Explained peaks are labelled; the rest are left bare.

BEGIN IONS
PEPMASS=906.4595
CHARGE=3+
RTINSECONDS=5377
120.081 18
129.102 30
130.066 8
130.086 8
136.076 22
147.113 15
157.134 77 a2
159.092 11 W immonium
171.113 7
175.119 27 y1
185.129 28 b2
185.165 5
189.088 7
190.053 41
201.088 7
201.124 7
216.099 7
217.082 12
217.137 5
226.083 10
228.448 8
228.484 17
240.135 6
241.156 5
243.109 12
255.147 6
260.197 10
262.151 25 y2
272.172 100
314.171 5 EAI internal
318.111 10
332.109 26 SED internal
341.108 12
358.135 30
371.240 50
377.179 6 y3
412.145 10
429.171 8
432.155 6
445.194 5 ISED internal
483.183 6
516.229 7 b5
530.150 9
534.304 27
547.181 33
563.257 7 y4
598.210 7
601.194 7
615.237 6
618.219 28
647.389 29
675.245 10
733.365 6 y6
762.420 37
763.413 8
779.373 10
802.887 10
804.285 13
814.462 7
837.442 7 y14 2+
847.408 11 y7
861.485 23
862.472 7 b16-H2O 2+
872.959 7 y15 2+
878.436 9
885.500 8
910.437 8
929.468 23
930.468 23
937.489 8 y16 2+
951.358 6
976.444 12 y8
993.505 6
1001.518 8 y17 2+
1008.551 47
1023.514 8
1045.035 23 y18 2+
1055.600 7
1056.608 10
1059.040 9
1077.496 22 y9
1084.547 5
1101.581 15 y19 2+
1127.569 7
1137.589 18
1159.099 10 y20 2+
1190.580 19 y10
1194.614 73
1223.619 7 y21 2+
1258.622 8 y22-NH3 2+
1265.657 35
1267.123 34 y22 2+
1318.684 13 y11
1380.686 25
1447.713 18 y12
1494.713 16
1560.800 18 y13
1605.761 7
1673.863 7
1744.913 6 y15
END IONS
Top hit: AISEDLSQEAILEKLTENGLWDSR
Certainty: 0.99
Chemical formula: C117H189N31O43
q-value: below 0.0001
Species: Homo sapiens
Neutral mass: 2716.357 Da

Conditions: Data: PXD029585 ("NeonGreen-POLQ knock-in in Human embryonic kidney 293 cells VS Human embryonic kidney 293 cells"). The sample was taken from Homo sapiens. Proteins were proteolysed with trypsin. Data were collected with HCD fragmentation on Orbitrap Exploris 480.